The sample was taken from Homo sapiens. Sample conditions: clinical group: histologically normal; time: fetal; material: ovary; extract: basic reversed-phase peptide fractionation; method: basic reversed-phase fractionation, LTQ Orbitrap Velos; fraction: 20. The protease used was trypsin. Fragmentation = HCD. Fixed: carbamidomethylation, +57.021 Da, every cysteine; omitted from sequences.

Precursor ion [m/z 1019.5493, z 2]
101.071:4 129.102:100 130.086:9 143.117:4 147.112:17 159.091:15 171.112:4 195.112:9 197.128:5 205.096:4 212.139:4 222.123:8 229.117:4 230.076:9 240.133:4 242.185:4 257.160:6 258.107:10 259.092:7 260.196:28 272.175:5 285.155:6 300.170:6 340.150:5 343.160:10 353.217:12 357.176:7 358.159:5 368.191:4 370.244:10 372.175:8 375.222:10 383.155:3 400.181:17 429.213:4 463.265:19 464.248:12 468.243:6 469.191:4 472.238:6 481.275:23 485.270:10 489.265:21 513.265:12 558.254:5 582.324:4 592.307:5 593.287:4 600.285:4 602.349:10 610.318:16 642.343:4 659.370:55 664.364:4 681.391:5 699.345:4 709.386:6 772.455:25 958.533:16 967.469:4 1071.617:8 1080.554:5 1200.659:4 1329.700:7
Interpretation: (-17.03)-QIKQEVEELWIGLNDLK
Estimated confidence: 0.99
Not ruled out: -
Molecular formula: C93H148N22O29 | Matched intensity: 90% | Backbone bonds with an ion: 14 of 16 | From protein: C-type mannose receptor 2 (MRC2, Q9UBG0) | Position in protein: 432-448 | Observed mass: 2037.084 Da | Residues the ladder does not order: Q1-K3
Peak labels:
101.071 Q immonium
129.102 y1-H2O
130.086 y1-NH3
143.117 int(IG-CO)
147.112 y1
159.091 W immonium
171.112 int(IG)
197.128 a2
229.117 int(EV)
230.076 int(ND)
242.185 y2-H2O
257.160 int(KQ)
258.107 int(QE)
259.092 int(EE)
260.196 y2
272.175 int(LW-CO)
285.155 int(GLN)
300.170 int(LW)
340.150 int(EVE-H2O)
343.160 int(LND)
353.217 b3
357.176 int(QEV)
358.159 int(EVE)
370.244 int(IKQ)
372.175 int(EEL)
375.222 y3
400.181 int(GLND)
429.213 int(ELW)
463.265 b4-H2O
464.248 b4-NH3
472.238 y4-NH3
481.275 b4
485.270 int(KQEV)
489.265 y4
558.254 int(EELW)
582.324 a5
592.307 b5-H2O
593.287 b5-NH3
602.349 y5
610.318 b5
642.343 y6-NH3
659.370 y6
681.391 a6
709.386 b6
772.455 y7
958.533 y8
967.469 b8
1071.617 y9
1080.554 b9
1200.659 y10
1329.700 y11